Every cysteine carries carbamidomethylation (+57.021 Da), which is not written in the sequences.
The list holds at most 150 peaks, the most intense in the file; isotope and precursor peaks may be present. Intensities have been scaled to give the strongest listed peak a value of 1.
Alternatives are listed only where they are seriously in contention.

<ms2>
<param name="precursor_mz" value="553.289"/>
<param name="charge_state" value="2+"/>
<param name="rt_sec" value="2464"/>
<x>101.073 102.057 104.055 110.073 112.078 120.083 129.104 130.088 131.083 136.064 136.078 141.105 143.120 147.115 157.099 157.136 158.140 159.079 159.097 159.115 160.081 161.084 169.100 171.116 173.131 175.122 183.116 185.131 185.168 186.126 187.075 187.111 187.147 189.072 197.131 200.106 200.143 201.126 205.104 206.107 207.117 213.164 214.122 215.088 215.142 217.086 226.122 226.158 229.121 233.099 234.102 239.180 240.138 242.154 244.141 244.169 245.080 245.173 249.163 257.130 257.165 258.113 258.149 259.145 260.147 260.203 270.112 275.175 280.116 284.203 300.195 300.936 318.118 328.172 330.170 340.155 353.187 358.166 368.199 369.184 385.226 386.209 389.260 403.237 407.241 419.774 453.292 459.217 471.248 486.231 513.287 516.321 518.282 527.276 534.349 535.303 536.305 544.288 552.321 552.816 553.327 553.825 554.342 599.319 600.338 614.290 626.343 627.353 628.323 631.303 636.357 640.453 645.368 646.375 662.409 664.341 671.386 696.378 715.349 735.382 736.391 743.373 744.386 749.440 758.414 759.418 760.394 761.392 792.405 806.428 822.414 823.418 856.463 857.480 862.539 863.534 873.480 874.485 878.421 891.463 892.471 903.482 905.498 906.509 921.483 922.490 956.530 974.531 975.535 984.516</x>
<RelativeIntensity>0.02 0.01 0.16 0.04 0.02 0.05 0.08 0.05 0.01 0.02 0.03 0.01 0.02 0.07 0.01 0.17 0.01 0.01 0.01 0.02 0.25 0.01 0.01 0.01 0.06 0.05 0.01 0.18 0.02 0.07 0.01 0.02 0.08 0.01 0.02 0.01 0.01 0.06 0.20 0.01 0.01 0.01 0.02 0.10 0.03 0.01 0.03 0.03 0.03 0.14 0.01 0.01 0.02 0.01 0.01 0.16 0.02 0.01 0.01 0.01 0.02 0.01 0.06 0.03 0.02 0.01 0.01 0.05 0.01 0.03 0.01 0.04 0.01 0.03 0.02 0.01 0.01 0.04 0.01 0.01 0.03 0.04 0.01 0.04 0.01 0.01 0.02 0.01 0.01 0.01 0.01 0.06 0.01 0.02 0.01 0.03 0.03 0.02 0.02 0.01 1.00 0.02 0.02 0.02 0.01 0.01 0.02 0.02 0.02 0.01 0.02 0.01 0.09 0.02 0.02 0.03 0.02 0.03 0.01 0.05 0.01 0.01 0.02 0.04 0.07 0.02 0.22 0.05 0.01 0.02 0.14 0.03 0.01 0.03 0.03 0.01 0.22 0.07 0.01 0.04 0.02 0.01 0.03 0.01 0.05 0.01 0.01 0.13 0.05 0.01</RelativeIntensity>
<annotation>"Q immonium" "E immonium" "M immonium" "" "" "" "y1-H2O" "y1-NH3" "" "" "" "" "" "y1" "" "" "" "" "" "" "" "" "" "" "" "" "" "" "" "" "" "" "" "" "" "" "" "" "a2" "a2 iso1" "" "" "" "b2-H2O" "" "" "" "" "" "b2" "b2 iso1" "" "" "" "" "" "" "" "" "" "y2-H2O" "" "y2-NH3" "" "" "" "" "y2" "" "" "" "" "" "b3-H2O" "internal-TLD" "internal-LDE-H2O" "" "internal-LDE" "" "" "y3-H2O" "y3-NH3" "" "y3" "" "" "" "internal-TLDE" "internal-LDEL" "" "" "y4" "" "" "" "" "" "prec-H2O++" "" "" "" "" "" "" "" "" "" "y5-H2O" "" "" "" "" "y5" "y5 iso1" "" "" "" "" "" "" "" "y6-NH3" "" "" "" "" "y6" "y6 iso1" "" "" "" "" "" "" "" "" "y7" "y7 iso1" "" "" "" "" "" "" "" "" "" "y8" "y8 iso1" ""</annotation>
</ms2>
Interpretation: MTLDELQQK
Confidence: 99%
Close rivals: none
Calculated monoisotopic mass: 1104.5485 Da | Intensity explained: 34% | Bond coverage: 8 of 8 | Observed mass: 1104.563 Da | Stretches of unproven order: none

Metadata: Sample details: material: bacterial cells; medium: meat simulation medium; time: exponential growth phase. The enzyme used for digestion was trypsin. Fragment spectra were generated by HCD and measured on Q Exactive HF-X.